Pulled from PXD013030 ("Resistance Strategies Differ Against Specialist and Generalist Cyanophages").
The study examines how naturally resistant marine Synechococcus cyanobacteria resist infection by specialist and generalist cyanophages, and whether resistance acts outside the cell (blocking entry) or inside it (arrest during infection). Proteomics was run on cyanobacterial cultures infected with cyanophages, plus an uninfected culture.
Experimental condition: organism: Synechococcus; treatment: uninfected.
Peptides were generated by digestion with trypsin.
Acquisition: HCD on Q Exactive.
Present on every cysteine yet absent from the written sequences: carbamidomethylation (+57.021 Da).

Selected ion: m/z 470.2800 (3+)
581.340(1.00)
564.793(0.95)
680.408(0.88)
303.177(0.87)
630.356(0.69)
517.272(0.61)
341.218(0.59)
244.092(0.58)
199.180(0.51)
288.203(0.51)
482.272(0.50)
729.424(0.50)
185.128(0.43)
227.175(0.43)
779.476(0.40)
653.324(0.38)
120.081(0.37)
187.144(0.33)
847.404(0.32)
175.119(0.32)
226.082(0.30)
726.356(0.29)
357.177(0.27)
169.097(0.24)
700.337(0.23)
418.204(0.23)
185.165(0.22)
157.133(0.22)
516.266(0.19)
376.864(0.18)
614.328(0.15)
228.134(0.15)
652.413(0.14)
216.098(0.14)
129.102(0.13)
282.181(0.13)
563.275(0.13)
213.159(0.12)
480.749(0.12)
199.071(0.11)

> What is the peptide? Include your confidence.
RLPDVVVLVDQR 0.99

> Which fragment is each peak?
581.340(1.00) [b_5+]
564.793(0.95) [n/a]
680.408(0.88) [b_6+]
303.177(0.87) [y_2+]
630.356(0.69) [y_5+]
517.272(0.61) [y_4+]
341.218(0.59) [n/a]
244.092(0.58) [internal-DQ]
199.180(0.51) [n/a]
288.203(0.51) [n/a]
482.272(0.50) [b_4+]
729.424(0.50) [y_6+]
185.128(0.43) [n/a]
227.175(0.43) [n/a]
779.476(0.40) [b_7+]
653.324(0.38) [n/a]
120.081(0.37) [n/a]
187.144(0.33) [n/a]
847.404(0.32) [n/a]
175.119(0.32) [y_1+]
226.082(0.30) [n/a]
726.356(0.29) [n/a]
357.177(0.27) [n/a]
169.097(0.24) [n/a]
700.337(0.23) [n/a]
418.204(0.23) [y_3+]
185.165(0.22) [internal-VL-CO]
157.133(0.22) [n/a]
516.266(0.19) [n/a]
376.864(0.18) [n/a]
614.328(0.15) [n/a]
228.134(0.15) [n/a]
652.413(0.14) [a_6+]
216.098(0.14) [internal-DQ-CO]
129.102(0.13) [n/a]
282.181(0.13) [n/a]
563.275(0.13) [n/a]
213.159(0.12) [internal-VL]
480.749(0.12) [n/a]
199.071(0.11) [n/a]